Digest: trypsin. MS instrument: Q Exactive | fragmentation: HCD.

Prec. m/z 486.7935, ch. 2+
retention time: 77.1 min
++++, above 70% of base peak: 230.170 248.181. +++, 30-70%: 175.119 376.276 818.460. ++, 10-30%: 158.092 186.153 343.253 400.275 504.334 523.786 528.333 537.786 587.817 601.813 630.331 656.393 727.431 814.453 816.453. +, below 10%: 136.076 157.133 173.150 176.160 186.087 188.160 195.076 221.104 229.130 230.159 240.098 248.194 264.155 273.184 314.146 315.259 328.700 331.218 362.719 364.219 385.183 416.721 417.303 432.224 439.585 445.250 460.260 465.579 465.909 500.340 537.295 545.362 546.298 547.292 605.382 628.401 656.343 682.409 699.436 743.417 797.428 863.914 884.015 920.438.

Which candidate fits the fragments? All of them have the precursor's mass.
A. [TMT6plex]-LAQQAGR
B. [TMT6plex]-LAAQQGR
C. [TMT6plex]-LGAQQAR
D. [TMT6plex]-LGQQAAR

Answer: D
b and y ions matched: 3 for A, 3 for B, 5 for C and 8 for D.

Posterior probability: 0.95
Fragment ions: whole tag at 230.170, y1 at 175.119, b4 at 656.393, b3 at 528.333, y6 at 630.331, b5 at 727.431, b1 at 343.253, b2 at 400.275, y1-NH3 at 158.092, a4 at 628.401, a5 at 699.436, a1 at 315.259, y2-NH3 at 229.130, a3 at 500.340, y4 at 445.250, int(GQQA) at 385.183, int(GQQ) at 314.146